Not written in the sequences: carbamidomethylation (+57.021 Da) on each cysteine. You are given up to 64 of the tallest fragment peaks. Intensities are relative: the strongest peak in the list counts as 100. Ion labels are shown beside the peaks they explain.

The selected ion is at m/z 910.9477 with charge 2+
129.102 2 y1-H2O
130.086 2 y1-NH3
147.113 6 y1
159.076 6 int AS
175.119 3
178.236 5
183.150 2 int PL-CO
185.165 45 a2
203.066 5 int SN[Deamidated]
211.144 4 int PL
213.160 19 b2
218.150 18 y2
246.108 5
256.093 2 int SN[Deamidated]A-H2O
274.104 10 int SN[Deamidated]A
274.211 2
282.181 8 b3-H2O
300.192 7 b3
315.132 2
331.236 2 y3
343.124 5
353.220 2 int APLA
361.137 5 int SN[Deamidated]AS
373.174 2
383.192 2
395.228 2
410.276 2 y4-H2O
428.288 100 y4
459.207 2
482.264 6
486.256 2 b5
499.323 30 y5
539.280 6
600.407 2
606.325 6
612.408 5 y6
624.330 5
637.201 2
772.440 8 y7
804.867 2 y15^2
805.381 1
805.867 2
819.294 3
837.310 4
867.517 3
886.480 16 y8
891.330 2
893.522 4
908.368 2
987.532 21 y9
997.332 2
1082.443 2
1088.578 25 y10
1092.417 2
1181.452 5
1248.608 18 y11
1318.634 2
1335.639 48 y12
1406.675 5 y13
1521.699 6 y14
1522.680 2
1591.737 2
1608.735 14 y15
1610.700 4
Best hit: VISN[Deamidated]ASCTTNCLAPLAK (0.99)
PTMs: deamidation on N4 | Precursor mass error: +0.0 ppm | Bond coverage: 15 of 16 | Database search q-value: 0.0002 | Order taken from the database: V1-I2

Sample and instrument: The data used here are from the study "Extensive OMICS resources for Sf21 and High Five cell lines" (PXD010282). The study covers Spodoptera frugiperda and Trichoplusia ni. Recorded for this sample: strain: High Five; material: cells; extract: tryptic peptides, high pH reversed-phase prefractionated; method: MaxQuant Andromeda peak list, HCD FTMS. The protease here was trypsin. The software merged each recognised isotope cluster into one peak at charge 1.